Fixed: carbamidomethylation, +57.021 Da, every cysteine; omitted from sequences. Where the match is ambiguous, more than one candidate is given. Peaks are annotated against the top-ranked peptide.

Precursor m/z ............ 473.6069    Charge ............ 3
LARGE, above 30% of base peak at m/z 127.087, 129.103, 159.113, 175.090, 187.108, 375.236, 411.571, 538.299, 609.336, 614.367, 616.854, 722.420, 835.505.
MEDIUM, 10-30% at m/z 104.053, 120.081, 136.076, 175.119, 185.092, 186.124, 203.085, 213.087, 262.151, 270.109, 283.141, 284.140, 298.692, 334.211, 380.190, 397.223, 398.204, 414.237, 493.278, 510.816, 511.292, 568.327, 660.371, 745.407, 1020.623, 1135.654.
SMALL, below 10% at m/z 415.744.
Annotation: 175.119 -> y1 +R | 262.151 -> y2 +S | 375.236 -> y3 +I | 538.299 -> y4 +Y | 609.336 -> y5 +A | 722.420 -> y6 +L | 835.505 -> y7 +L | 1020.623 -> y9 +GK | 510.816 -> y9^2+ | 1135.654 -> y10 +D | 568.327 -> y10^2+ | 616.854 -> y11^2+ +P | 411.571 -> y11^3+ | 660.371 -> y12^2+ +S | 187.108 -> b2 +VS | 284.140 -> b6-NH3^2+ | 397.223 -> b8-NH3^2+ | 159.113 -> a2 | 185.092 -> internal SP | 186.124 -> internal GK | 213.087 -> internal PD | 270.109 -> internal PDG | 398.204 -> internal PDGK | 414.237 -> internal DGKL | 136.076 -> immonium Y
Proposed peptide: VSPDGKLLAYISR
P(correct): 99%
Other candidates: nothing close
Modifications: none
Formula: C64H107N17O19
Error: +4.2 ppm
Intensity explained: 70%
Backbone bonds with an ion: 11 of 12
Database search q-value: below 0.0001
Neutral mass: 1417.799 Da
Residues the ladder does not order: G5-K6

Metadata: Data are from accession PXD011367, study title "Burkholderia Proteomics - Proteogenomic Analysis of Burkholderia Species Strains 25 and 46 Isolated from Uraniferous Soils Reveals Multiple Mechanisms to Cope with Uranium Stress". Organism of origin: Burkholderia sp. H5.7(2011). Conditions of this sample: strain: SRS-46; genome: SAMN08567954; material: cells; treatment: untreated (no uranium); dose: 0 µM uranium; time: 1 day; medium: 4 M medium with 0.04% yeast extract. Enzyme: trypsin. Recorded on Q Exactive.